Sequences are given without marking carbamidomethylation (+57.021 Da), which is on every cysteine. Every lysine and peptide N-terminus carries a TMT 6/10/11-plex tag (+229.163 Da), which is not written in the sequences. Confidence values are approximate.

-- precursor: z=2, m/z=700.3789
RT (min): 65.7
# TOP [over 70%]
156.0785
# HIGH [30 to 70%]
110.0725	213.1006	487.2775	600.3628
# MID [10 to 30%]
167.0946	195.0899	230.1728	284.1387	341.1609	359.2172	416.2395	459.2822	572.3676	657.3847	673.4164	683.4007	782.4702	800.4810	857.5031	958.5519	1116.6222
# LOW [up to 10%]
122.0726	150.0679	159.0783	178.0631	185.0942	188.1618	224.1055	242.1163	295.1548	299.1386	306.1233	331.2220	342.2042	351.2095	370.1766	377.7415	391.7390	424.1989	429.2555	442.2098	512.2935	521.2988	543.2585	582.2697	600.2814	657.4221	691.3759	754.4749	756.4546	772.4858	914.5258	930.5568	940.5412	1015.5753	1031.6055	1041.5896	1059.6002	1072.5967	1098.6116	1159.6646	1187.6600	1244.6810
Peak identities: 156.08 y1 | 213.10 y2 | 284.14 y3 | 341.16 y4 | 442.21 y5 | 543.26 y6 | 600.28 y7 | 359.22 b1 | 416.24 b2 | 487.28 b3 | 600.36 b4 | 800.48 b6 | 857.50 b7 | 958.55 b8 | 1059.60 b9 | 1116.62 b10 | 1187.66 b11 | 1244.68 b12 | 195.09 y2-H2O | 424.20 y5-H2O | 582.27 y7-H2O | 683.40 b5-H2O | 782.47 b6-H2O | 940.54 b8-H2O | 1041.59 b9-H2O | 1098.61 b10-H2O | 331.22 a1 | 459.28 a3 | 572.37 a4 | 772.49 a6 | 930.56 a8 | 1031.61 a9 | 1159.66 a11 | 691.38 p-H2O²⁺ | 159.08 internal-GT | 110.07 immonium H | 230.17 whole tag
ID: EGALTVGTTGAGH 0.99
Modifications: only the fixed ones
Error: +9.0 ppm
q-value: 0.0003
From protein: Carboxyl-terminal protease (Dhaf_4427, B8FVN0)
Protein positions: 542-554
Order not fixed by the main ion series: T5-V6

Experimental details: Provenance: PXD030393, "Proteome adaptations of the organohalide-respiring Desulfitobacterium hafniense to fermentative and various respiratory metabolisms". This sample is of Desulfitobacterium hafniense DCB-2 origin. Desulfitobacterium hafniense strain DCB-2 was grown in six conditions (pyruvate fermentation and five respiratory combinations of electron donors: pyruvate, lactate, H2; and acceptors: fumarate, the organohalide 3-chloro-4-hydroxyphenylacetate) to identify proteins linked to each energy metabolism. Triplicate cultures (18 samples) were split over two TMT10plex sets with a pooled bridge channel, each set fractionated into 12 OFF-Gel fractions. Experimental condition: strain: DCB-2; material: cells; extract: OFF-Gel peptide fraction; fraction: 05. Digested with trypsin. Recorded with HCD fragmentation (instrument: Orbitrap Fusion Lumos).